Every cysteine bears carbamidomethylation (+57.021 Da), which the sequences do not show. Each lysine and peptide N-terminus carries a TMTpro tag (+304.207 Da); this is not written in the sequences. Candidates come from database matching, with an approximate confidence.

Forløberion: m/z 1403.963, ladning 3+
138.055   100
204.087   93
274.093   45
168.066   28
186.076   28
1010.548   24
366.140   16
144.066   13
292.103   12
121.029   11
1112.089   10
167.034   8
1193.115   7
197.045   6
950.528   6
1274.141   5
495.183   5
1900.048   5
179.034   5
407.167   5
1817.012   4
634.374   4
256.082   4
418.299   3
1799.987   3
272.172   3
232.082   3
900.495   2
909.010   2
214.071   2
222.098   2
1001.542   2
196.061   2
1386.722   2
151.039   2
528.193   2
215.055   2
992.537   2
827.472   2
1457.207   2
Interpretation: ITDIEN[Glycan:HexNAc5Hex4Fuc1NeuAc2]GSLANIPR isolated at M+1
Reliability: 0.90
Next best: none found
Calculated mass: 4207.8584 Da; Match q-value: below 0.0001; Source protein: Asporin (ASPN, Q9BXN1); Protein positions: 277-290; Protein's organism: Homo sapiens
What each peak is: oxonium HexNAc fragment = 138.06; oxonium HexNAc fragment = 144.07; oxonium HexNAc-2H2O = 168.07; oxonium HexNAc-H2O = 186.08; oxonium HexNAc = 204.09; y2 = 272.17; oxonium NeuAc-H2O = 274.09; oxonium NeuAc = 292.10; oxonium HexHexNAc = 366.14; b1 = 418.30; oxonium Hex2HexNAc = 528.19; b3 = 634.37; y8 = 827.47; Y0 2+ = 909.01; Y1 2+ = 1010.55; Y2 2+ = 1112.09; Y3 2+ = 1193.12; Y4 2+ = 1274.14; Y0 = 1817.01

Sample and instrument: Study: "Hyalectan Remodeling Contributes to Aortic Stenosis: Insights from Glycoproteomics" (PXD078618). Taxonomy: Homo sapiens. Experimental condition: material: aortic valve leaflet; extract: guanidine HCl extract, glycopeptide enriched (HILIC-Z); multiplexed groups: control valve, noncalcified and calcified regions of diseased valve, pooled reference. Enzyme used for proteolysis: trypsin. Instrument: Orbitrap Ascend (fragmentation by HCD).